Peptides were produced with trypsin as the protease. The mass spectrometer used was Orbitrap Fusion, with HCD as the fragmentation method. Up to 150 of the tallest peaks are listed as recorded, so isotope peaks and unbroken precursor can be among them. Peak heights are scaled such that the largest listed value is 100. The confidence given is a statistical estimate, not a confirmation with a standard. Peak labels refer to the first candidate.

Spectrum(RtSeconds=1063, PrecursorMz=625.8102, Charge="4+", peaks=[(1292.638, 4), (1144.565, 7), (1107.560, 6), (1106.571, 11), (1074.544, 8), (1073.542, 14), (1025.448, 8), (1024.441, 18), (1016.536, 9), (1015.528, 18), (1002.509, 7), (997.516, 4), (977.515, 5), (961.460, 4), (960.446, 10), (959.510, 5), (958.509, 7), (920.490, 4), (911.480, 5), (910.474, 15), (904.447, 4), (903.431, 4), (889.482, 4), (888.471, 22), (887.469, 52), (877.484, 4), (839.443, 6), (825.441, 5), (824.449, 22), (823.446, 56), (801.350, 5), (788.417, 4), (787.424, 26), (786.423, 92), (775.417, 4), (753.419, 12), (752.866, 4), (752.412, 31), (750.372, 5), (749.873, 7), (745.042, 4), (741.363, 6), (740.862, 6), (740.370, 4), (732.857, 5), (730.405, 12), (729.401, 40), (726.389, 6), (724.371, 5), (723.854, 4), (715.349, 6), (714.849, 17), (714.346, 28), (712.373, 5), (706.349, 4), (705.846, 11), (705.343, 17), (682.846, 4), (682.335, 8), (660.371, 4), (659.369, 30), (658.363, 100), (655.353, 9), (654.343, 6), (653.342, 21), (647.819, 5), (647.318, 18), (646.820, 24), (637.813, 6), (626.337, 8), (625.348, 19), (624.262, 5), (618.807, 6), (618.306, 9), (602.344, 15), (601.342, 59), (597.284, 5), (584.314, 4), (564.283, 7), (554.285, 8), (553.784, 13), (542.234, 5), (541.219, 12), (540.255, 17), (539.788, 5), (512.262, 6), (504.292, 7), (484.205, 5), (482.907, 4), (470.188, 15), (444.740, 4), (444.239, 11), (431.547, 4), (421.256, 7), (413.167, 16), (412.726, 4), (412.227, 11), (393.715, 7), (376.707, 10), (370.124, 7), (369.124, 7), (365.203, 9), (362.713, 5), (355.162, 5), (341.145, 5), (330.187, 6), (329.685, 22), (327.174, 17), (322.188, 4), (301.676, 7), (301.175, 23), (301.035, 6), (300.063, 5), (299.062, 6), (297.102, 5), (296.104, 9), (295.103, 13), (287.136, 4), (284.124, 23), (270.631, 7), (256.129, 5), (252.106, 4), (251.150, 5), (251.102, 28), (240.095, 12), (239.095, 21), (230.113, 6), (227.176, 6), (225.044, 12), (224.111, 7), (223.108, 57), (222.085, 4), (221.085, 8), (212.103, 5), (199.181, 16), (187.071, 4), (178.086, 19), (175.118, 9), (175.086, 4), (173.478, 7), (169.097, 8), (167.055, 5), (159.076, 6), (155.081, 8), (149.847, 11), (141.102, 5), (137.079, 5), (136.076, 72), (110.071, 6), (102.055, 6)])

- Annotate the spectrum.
    175.118 y1
  504.292 y3
  601.342 y4
  301.175 y4^2
  658.363 y5
  329.685 y5^2
  729.401 y6
  365.203 y6^2
  786.423 y7
  393.715 y7^2
  887.469 y8
  444.239 y8^2
  958.509 y9
  1015.528 y10
  1144.565 y11
  714.346 y14^2
  749.873 y15^2
  251.102 b2
  903.431 b8
  1002.509 b9
  1073.542 b10
  584.314 y4-NH3
  712.373 y6-NH3
  997.516 y10-H2O
  564.283 y11-NH3^2
  705.343 y14-H2O^2
  740.862 y15-H2O^2
  223.108 a2
  141.102 int PA-CO
  155.081 int PG
  159.076 int TG
  169.097 int PA
  187.071 int GE
  212.103 int GAT-H2O
  230.113 int GAT
  251.150 int HL
  256.129 int SPA
  284.124 int PGE
  287.136 int GATG
  322.188 int AHL
  355.162 int APGE
  413.167 int PGEE
  421.256 int AHLV
  470.188 int PGEEG
  540.255 int PAYAH
  653.342 int PAYAHL
  102.055 E immonium
  110.071 H immonium
  136.076 Y immonium
  137.079 Y immonium isotope
  224.111 a2 isotope
  252.106 b2 isotope
  301.676 y4^2 isotope
  330.187 y5^2 isotope
  444.740 y8^2 isotope
  602.344 y4 isotope
  654.343 int PAYAHL isotope
  659.369 y5 isotope
  660.371 y5 2nd isotope
  705.846 y14-H2O^2 isotope
  706.349 y14-H2O^2 2nd isotope
  714.849 y14^2 isotope
  715.349 y14^2 2nd isotope
  730.405 y6 isotope
  741.363 y15-H2O^2 isotope
  750.372 y15^2 isotope
  787.424 y7 isotope
  888.471 y8 isotope
  959.510 y9 isotope
  1016.536 y10 isotope
  1074.544 b10 isotope

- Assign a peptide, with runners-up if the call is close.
  YSPAYAHLVAPGEEGATGAGPSK[GG]R
Match probability: 0.99

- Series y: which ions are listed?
  y1, y3, y4, y5, y6, y7, y8, y9, y10, y11, y14 and y15.